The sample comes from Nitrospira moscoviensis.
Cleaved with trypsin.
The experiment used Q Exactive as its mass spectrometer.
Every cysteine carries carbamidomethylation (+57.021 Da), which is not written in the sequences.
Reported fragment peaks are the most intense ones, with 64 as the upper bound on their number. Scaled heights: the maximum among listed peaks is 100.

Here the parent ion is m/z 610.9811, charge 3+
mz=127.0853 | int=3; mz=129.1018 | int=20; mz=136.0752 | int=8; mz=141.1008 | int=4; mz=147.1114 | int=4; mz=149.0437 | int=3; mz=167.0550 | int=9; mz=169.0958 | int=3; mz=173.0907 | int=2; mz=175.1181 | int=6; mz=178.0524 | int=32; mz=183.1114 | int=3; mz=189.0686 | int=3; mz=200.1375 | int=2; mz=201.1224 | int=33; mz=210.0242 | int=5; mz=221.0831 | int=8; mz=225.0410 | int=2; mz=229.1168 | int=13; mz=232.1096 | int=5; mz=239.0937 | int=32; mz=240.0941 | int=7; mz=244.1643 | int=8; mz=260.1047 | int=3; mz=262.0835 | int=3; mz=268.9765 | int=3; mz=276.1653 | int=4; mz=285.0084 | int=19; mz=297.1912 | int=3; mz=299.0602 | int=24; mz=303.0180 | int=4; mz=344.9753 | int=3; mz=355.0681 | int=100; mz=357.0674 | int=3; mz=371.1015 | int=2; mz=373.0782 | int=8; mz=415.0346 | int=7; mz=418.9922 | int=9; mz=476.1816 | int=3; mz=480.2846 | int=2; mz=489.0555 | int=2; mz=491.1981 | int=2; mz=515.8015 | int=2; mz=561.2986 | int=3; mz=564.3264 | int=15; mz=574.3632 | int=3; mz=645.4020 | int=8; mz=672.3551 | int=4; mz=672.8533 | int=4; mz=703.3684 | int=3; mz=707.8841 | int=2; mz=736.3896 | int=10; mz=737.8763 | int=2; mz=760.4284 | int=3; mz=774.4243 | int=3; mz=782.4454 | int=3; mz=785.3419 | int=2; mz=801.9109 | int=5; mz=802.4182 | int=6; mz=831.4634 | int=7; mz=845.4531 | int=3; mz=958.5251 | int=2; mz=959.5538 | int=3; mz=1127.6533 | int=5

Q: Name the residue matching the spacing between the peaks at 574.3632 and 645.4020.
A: The match is alanine (A): gap 71.0388, residue mass 71.0371.

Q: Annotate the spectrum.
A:
mz,ion
147.1114,y(1) +K
574.3632,y(5)
645.4020,y(6) +A
760.4284,y(7) +D
831.4634,y(8) +A
959.5538,y(9) +K
480.2846,y(9) 2+
515.8015,y(10) 2+ +A
1127.6533,y(11) +P
564.3264,y(11) 2+
672.3551,y(13) 2+ +TD
707.8841,y(14) 2+ +A
736.3896,y(15) 2+ +G
801.9109,y(16) 2+ +M
229.1168,b(2) +DL
129.1018,y(1)-H2O
200.1375,y(3)-NH3 2+
201.1224,a(2)
260.1047,internal MGA
297.1912,internal PAK
672.8533,y(13) 2+ M+1
802.4182,y(16) 2+ M+1

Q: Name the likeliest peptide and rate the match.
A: DLMGATDPAKADAGTIRK
Confidence: 99%

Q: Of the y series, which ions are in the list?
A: y1, y5, y6, y7, y8, y9, y10, y11, y13, y14, y15 and y16.

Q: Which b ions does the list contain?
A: b2.